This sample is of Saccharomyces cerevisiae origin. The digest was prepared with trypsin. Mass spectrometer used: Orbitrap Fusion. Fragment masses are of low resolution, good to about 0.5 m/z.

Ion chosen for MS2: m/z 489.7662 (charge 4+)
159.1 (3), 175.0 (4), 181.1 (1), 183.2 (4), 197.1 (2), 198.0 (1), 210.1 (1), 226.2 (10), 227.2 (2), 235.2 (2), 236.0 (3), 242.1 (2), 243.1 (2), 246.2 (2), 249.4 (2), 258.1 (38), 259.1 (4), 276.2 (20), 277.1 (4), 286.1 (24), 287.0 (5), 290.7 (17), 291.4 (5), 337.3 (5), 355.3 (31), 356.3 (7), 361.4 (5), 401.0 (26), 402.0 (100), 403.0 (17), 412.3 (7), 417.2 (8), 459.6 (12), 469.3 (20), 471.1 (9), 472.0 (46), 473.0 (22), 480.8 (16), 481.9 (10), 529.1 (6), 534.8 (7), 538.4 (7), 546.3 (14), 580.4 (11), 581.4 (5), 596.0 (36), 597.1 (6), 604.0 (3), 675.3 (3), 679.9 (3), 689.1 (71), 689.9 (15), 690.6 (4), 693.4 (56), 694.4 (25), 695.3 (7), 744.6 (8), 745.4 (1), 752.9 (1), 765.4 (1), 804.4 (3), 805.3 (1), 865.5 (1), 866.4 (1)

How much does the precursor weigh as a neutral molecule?
Multiplying (m/z − 1.00728) by 4 gives a neutral mass of 1955.036 Da.

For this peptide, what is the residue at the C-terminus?
Lysine (K)

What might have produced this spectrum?
1. KLLPQWDDDQIESLKK, 99%

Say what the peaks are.
imm(W) (159.1); y2-NH3 (258.1); b5++ (290.7); b3-H2O (337.3); b3 (355.3); b3 M+1 (356.3); y11+++ (459.6); y8++ (480.8); y9++ (538.4); b5 (580.4); b5 M+1 (581.4); y10++ (596.0); y11++ (689.1)

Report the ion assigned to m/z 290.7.
The peak at m/z 290.7 belongs to b5++, i.e. the first 5 residues (KLLPQ), charge 2+.

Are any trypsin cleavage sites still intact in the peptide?
2, on the C-terminal side of K1 and K15.

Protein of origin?
Actin-like protein ARP9 (ARP9, Q05123), residues 200 to 215.